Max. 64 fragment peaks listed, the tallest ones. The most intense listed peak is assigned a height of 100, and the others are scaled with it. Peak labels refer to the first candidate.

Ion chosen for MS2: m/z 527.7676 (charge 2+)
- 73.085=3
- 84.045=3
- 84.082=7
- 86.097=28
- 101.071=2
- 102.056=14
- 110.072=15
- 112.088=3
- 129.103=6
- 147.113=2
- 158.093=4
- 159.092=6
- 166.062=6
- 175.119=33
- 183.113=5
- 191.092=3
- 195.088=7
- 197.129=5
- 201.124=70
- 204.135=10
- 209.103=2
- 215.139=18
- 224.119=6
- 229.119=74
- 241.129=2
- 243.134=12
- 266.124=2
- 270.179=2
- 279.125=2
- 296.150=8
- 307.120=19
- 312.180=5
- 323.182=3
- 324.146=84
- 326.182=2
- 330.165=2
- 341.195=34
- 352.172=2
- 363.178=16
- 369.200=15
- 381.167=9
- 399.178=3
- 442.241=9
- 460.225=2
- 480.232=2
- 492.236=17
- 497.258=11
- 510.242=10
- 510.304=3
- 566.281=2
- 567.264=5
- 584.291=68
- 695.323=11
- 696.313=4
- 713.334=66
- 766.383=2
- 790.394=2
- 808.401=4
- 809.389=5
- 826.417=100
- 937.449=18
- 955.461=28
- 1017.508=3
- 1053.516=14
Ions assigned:
immonium E-H2O 84.045
immonium L/I 86.097
immonium Q 101.071
immonium E 102.056
immonium H 110.072
immonium R-NH3 112.088
y1-NH3 158.093
y1 175.119
int. GH 195.088
a2 201.124
int. EL-CO 215.139
b2 229.119
int. EL 243.134
y2 312.180
int. LES 330.165
y3-NH3 352.172
y3 369.200
y4-NH3 480.232
y4 497.258
y5-H2O 566.281
y5-NH3 567.264
y5 584.291
y6-H2O 695.323
y6-NH3 696.313
y6 713.334
y7-H2O 808.401
y7-NH3 809.389
y7 826.417
y8-H2O 937.449
y8 955.461
Best match: VELESQGHR
Conf.: confident, 99%
Calculated mass: 1053.5203 Da
Share of listed intensity explained: 67%
Species: Streptomyces rimosus
Neutral mass: 1053.521 Da
Order not shown by the fragments: none

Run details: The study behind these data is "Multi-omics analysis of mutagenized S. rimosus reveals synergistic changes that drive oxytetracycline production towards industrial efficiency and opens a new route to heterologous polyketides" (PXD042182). The origin of the sample is Streptomyces rimosus subsp. rimosus. Sample conditions: material: cells. Proteins were digested with trypsin. Mass spectrometer used: Q Exactive HF. The peak lists were processed by MaxQuant, which moves fragments of known charge to their 1+ m/z.